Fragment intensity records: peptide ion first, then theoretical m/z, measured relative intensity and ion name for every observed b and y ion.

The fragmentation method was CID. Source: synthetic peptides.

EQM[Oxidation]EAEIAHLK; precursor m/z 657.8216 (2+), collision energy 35
258.108 0.06 b2
260.197 0.12 y2
291.192 0.01 y5++
391.232 0.01 y7++
397.256 0.20 y3
405.144 0.03 b3
455.753 0.01 y8++
468.293 0.43 y4
528.227 0.05 b9++
529.271 0.27 y9++
534.186 0.02 b4
581.377 0.31 y5
584.769 0.15 b10++
593.300 0.31 y10++
605.224 0.04 b5
710.420 0.30 y6
734.266 0.05 b6
781.457 0.30 y7
847.350 0.07 b7
910.499 0.23 y8
918.387 0.06 b8
1055.446 0.06 b9
1057.535 0.21 y9
1168.530 0.14 b10
1185.593 1.00 y10

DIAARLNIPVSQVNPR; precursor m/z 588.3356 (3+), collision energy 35
175.119 0.01 y1
193.611 0.01 y3++
229.118 0.06 b2
243.145 0.01 y4++
264.150 0.01 b5++
272.172 0.08 y2
300.155 0.02 b3
307.174 0.01 y5++
371.193 0.01 b4
377.714 0.10 b7++
386.215 0.29 y3
400.225 0.01 y7++
485.283 0.26 y4
505.293 0.14 y9++
527.294 0.04 b5
532.317 0.16 b10++
562.315 0.02 y10++
575.833 0.04 b11++
613.342 0.11 y5
618.857 0.03 y11++
639.862 0.17 b12++
640.378 0.17 b6
689.396 0.22 b13++
696.907 0.03 y12++
700.374 0.35 y6
732.426 0.16 y13++
746.418 0.18 b14++
754.421 0.22 b7
767.944 1.00 y14++
799.442 0.09 y7
824.486 0.01 y15++
867.505 0.93 b8
896.495 0.48 y8
964.557 0.01 b9
1009.579 0.01 y9
1063.626 0.06 b10
1123.622 0.01 y10
1150.658 0.01 b11
1236.706 0.01 y11
1278.716 0.01 b12
1392.807 0.01 y12

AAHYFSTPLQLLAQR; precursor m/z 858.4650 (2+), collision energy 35
280.140 0.15 b3
303.178 0.02 y2
374.215 0.09 y3
438.206 0.01 b8++
443.204 0.24 b4
487.299 0.10 y4
494.748 0.01 b9++
520.317 0.01 y9++
563.833 0.01 y10++
590.272 0.41 b5
600.383 0.10 y5
615.319 0.01 b11++
637.367 0.01 y11++
671.861 0.01 b12++
677.304 0.20 b6
707.380 0.01 b13++
718.898 0.03 y12++
728.441 0.08 y6
771.409 0.01 b14++
778.352 0.34 b7
787.428 1.00 y13++
822.946 0.03 y14++
841.525 0.27 y7
875.405 0.01 b8
938.578 0.98 y8
988.489 0.04 b9
1039.626 0.40 y9
1116.547 0.07 b10
1126.658 0.76 y10
1229.631 0.08 b11
1273.726 0.79 y11
1342.715 0.10 b12
1413.753 0.04 b13
1436.790 0.31 y12
1541.811 0.03 b14

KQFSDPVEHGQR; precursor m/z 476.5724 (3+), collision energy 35
175.119 0.01 y1
180.603 0.01 y3++
202.618 0.01 b3++
246.134 0.01 b4++
249.133 0.03 y4++
257.161 0.01 b2
303.178 0.01 y2
303.648 0.01 b5++
313.654 0.02 y5++
352.174 0.02 b6++
360.199 0.05 y3
363.188 0.01 y6++
401.708 0.01 b7++
404.229 0.01 b3
411.714 1.00 y7++
466.230 0.01 b8++
469.228 0.01 y8++
491.261 0.01 b4
497.258 0.07 y4
512.744 0.02 y9++
534.759 0.02 b9++
563.270 0.01 b10++
586.278 0.14 y10++
606.288 0.33 b5
626.300 0.08 y5
627.299 0.03 b11++
650.307 0.20 y11++
703.341 0.02 b6
725.369 0.01 y6
802.409 0.02 b7
822.422 0.02 y7
931.452 0.02 b8
937.449 0.01 y8
1024.481 0.01 y9
1171.549 0.01 y10

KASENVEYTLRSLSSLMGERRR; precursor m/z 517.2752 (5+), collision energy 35
163.112 0.01 y3+++
166.114 0.01 y2++
175.119 0.02 y1
200.139 0.01 b2
206.126 0.01 y4+++
225.133 0.01 y5+++
244.164 0.01 y3++
265.632 0.01 b5++
268.813 0.01 y6+++
287.171 0.01 b3
306.508 0.01 y7+++
308.686 0.01 y4++
315.166 0.05 b6++
331.220 0.01 y2
337.196 0.01 y5++
364.529 0.03 y9+++
379.688 0.06 b7++
402.224 0.08 y10+++
402.716 0.08 y6++
416.214 0.05 b4
431.226 0.02 b11+++
431.235 0.02 y11+++
459.259 0.06 y7++
460.237 0.04 b12+++
461.219 0.04 b8++
483.269 0.06 y12+++
487.321 0.04 y3
502.775 0.16 y8++
511.743 0.02 b9++
520.963 0.01 y13+++
526.942 0.01 b14+++
530.257 0.18 b5
546.291 0.09 y9++
554.646 0.31 y14+++
568.285 0.01 b10++
602.833 0.07 y10++
609.000 0.53 y15+++
616.364 0.02 y4
629.325 0.17 b6
637.328 0.03 b17+++
646.336 0.23 b11++
646.349 0.23 y11++
652.014 1.00 y16+++
656.335 0.02 b18+++
673.385 0.02 y5
685.037 0.07 y17+++
689.852 0.03 b12++
699.349 0.01 b19+++
723.052 0.03 y18+++
724.399 0.01 y12++
746.394 0.01 b13++
758.368 0.06 b7
766.066 0.01 y19+++
780.941 0.01 y13++
795.076 0.01 y20+++
803.417 0.01 b21+++
804.426 0.01 y6
818.755 0.01 y21+++
831.465 0.01 y14++
833.426 0.01 b15++
889.968 0.01 b16++
917.510 0.01 y7
921.431 0.01 b8
955.488 0.01 b17++
1048.520 0.01 b19++
1091.574 0.01 y9
1491.780 0.01 b13

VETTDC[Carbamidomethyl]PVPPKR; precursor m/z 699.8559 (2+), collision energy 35
229.118 0.03 b2
303.214 0.03 y2
330.166 0.03 b3
347.224 0.01 y6++
400.267 0.07 y3
427.239 0.08 y7++
431.214 0.13 b4
484.753 0.05 y8++
497.319 1.00 y4
535.277 0.07 y9++
546.241 0.11 b5
585.800 0.53 y10++
596.388 0.03 y5
612.800 0.01 b11++
650.322 0.09 y11++
693.441 0.27 y6
706.271 0.03 b6
803.324 0.02 b7
853.471 0.55 y7
902.392 0.23 b8
968.498 0.25 y8
999.445 0.01 b9
1069.546 0.07 y9
1096.498 0.01 b10
1170.594 0.10 y10
1224.593 0.04 b11
1299.636 0.01 y11

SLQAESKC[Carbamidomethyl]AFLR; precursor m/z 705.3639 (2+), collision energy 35
201.123 0.02 b2
288.203 0.08 y2
329.182 0.15 b3
372.698 0.01 b7++
397.721 0.01 y6++
400.219 0.12 b4
435.271 0.13 y3
452.713 0.01 b8++
488.232 0.02 b9++
506.309 0.24 y4
529.262 0.07 b5
541.277 0.13 y9++
616.294 0.05 b6
661.848 0.08 y11++
666.339 0.77 y5
744.389 0.02 b7
794.434 0.36 y6
881.466 1.00 y7
904.419 0.07 b8
975.456 0.05 b9
1010.509 0.62 y8
1081.546 0.75 y9
1122.525 0.05 b10
1209.604 0.14 y10
1235.609 0.07 b11
1322.688 0.01 y11

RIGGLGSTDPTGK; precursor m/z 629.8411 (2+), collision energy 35
204.134 0.03 y2
270.192 0.01 b2
305.182 0.03 y3
321.190 0.01 b7++
327.214 0.01 b3
353.174 0.01 y7++
381.685 0.01 y8++
384.235 0.11 b4
402.235 0.51 y4
429.227 0.01 b9++
438.227 0.01 y9++
477.754 0.01 b10++
495.249 0.01 y11++
497.319 0.01 b5
517.262 0.01 y5
528.278 0.01 b11++
554.341 0.01 b6
556.788 0.01 b12++
618.309 0.01 y6
641.373 0.01 b7
705.341 0.01 y7
742.421 0.01 b8
762.363 0.01 y8
857.448 1.00 b9
875.447 0.01 y9
932.468 0.01 y10
954.500 0.01 b10
989.490 0.01 y11
1055.548 0.04 b11
1102.574 0.01 y12
1112.569 0.03 b12

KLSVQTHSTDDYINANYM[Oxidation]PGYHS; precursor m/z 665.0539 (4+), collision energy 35
232.100 0.01 y4++
242.186 0.03 b2
243.109 0.07 y2
280.627 0.13 y5++
328.182 0.01 b9+++
329.200 0.02 b6++
329.218 0.02 b3
354.145 0.06 y6++
404.867 0.06 b11+++
406.172 0.03 y3
428.287 0.03 b4
435.676 0.11 y7++
441.246 0.01 b8++
459.221 0.02 b12+++
463.194 0.06 y4
492.698 0.08 y8++
528.216 0.08 y9++
534.930 0.12 b14+++
549.283 0.04 b10++
556.345 0.17 b5
558.609 0.25 b15+++
560.246 1.00 y5
585.238 0.25 y10++
596.623 0.21 b16+++
606.796 0.19 b11++
650.978 0.76 b17+++
657.393 0.15 b6
688.328 0.54 b12++
699.990 0.49 b18+++
701.290 0.09 y18+++
707.282 0.26 y6
723.311 0.04 y12++
732.341 0.06 b19+++
744.870 0.51 b13++
751.348 0.09 b20+++
776.999 0.08 y20+++
794.452 0.08 b7
801.892 0.40 b14++
805.702 0.23 b21+++
806.010 0.23 y21+++
837.410 0.25 b15++
838.338 0.15 y14++
843.704 0.11 y22+++
851.389 0.11 b22+++
870.345 0.17 y7
881.484 0.07 b8
894.432 0.42 b16++
932.378 0.28 y16++
975.963 0.19 b17++
982.532 0.04 b9
984.388 0.16 y8
1049.481 0.27 b18++
1051.431 0.03 y18++
1055.425 0.04 y9
1097.559 0.01 b10
1115.461 0.01 y19++
1126.518 0.03 b20++
1164.995 0.01 y20++
1169.468 0.02 y10
1208.511 0.01 y21++
1212.585 0.01 b11
1445.615 0.01 y12

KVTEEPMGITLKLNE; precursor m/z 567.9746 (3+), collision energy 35
228.171 0.01 b2
262.103 0.03 y2
294.155 0.01 b5++
308.687 0.01 y5++
329.218 0.02 b3
342.682 0.04 b6++
359.211 0.23 y6++
375.187 0.03 y3
408.202 0.05 b7++
415.753 0.10 y7++
436.713 0.10 b8++
444.263 0.10 y8++
458.261 0.11 b4
503.282 0.25 y4
543.779 0.38 b10++
558.310 0.11 y10++
587.304 0.12 b5
600.321 0.15 b11++
616.366 0.43 y5
622.831 0.04 y11++
664.368 0.09 b12++
684.356 0.07 b6
687.353 0.02 y12++
717.414 1.00 y6
720.910 0.25 b13++
737.877 0.02 y13++
777.932 0.93 b14++
787.411 0.07 y14++
815.397 0.23 b7
830.498 0.04 y7
872.418 0.33 b8
887.520 0.11 y8
985.502 0.19 b9
1018.560 0.01 y9
1086.550 0.01 b10
1115.613 0.01 y10
1199.634 0.01 b11
1327.729 0.01 b12

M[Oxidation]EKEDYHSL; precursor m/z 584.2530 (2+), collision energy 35
219.134 0.05 y2
260.132 0.01 y4++
277.085 0.04 b2
317.645 0.01 y5++
325.129 0.01 b5++
356.193 0.05 y3
382.167 0.01 y6++
405.180 0.02 b3
406.660 0.02 b6++
446.214 0.04 y7++
475.190 0.53 b7++
510.735 0.01 y8++
518.706 1.00 b8++
519.256 1.00 y4
534.223 0.06 b4
634.283 0.04 y5
649.250 0.63 b5
763.326 0.09 y6
812.313 0.12 b6
891.421 0.06 y7
949.372 0.08 b7
1020.463 0.01 y8
1036.404 0.01 b8

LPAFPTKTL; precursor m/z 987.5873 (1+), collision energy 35
282.181 0.01 b3
361.245 0.07 y3
429.250 0.10 b4
462.292 0.02 y4
526.302 0.04 b5
559.345 0.95 y5
627.350 0.12 b6
706.413 0.87 y6
755.445 1.00 b7
777.451 0.20 y7
856.493 0.43 b8
874.503 0.28 y8